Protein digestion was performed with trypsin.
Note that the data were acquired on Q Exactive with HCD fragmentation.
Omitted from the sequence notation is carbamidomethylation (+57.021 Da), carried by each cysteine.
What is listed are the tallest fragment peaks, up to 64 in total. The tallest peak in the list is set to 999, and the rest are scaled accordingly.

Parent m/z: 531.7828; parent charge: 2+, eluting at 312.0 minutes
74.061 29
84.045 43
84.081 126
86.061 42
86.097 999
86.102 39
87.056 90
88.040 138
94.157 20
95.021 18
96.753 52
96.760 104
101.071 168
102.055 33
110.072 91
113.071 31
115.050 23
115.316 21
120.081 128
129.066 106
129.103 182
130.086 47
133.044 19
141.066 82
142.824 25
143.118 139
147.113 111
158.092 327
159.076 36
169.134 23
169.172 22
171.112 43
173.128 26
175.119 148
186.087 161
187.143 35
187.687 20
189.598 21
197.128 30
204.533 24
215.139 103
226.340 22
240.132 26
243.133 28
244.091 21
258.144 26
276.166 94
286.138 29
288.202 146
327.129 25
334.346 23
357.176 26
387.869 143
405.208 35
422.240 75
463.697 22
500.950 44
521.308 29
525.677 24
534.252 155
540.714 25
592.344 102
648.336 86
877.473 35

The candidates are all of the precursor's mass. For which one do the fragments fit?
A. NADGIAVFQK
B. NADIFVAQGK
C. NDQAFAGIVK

Answer: A

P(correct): 99%
Peak assignments: Imm-Q-NH3 = 84.045 | Imm-K-NH3 = 84.081 | Imm-L/I = 86.097 | a1+ = 87.056 | Imm-D = 88.040 | Imm-Q = 101.071 | Imm-F = 120.081 | y1-H2O+ = 129.103 | y1-NH3+ = 130.086 | int GI-CO = 143.118 | y1+ = 147.113 | a2+ = 158.092 | int GI = 171.112 | b2+ = 186.087 | int ADG = 244.091 | y2-NH3+ = 258.144 | int DGI = 286.138 | int ADGI = 357.176 | y3-NH3+ = 405.208 | y3+ = 422.240 | y4+ = 521.308 | y5+ = 592.344 | y8+ = 877.473